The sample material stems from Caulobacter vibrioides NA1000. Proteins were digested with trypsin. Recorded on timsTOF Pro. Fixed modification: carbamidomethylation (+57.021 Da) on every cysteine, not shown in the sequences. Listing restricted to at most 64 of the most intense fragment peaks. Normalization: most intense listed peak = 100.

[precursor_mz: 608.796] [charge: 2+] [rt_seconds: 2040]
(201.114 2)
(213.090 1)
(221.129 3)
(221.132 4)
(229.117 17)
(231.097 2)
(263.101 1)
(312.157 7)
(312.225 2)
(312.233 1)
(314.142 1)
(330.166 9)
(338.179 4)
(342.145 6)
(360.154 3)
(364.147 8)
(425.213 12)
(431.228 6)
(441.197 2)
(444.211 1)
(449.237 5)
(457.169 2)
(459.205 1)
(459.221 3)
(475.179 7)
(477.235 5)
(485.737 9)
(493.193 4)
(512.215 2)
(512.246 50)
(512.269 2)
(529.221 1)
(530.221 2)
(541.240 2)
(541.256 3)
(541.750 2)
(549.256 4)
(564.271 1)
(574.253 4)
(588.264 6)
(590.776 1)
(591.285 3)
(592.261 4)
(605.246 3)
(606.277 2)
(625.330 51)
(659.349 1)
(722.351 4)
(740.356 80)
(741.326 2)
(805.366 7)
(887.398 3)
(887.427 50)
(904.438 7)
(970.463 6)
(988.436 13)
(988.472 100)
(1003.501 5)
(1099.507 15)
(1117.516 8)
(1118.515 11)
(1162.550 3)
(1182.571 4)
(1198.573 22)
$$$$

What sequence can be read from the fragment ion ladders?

Precursor record: m/z 608.796 | charge 2+ | neutral mass 1215.577 Da.

The y ions, taken from the C-terminus, build up from water plus a proton (19.018):
y2 338.179: +319.161 = a gap that may be R + Y (this step gives no order)
y3 425.213: +87.034 = S
y4 512.246: +87.033 = S
y5 625.330: +113.084 = L/I
y6 740.356: +115.026 = D
y7 887.427: +147.071 = F
y8 988.472: +101.045 = T
y9 1117.516: +129.044 = E
Spacing between the final y ion and MH+: 99.07 = V

From the N-terminus, the b series, with one proton (1.007) as its origin:
b2 229.117: +228.110 = a gap that may be D + L/I, or E + V, or M + P (this step gives no order)
b3 330.166: +101.049 = T
b4 477.235: +147.069 = F
b5 592.261: +115.026 = D

What the steps support is VETFDLSS{319.161}; they leave the rest open. L is written for L/I.

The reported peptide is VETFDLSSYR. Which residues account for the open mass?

Gap 319.161 -> YR (319.164)
Peptide mass: 1215.577 Da (calculated).

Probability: 99%
Peak annotations: 229.117: b2, 231.097: internal ET, 263.101: internal FD, 312.157: b3-H2O, 330.166: b3, 338.179: y2, 364.147: internal TFD, 425.213: y3, 444.211: y7²⁺, 449.237: a4, 459.221: b4-H2O, 477.235: b4, 485.737: y8-H2O²⁺, 493.193: internal ETFD, 512.246: y4, 574.253: b5-H2O, 592.261: b5, 625.330: y5, 722.351: y6-H2O, 740.356: y6, 887.427: y7, 970.463: y8-H2O, 988.472: y8, 1099.507: y9-H2O, 1117.516: y9, 1118.515: y9 13C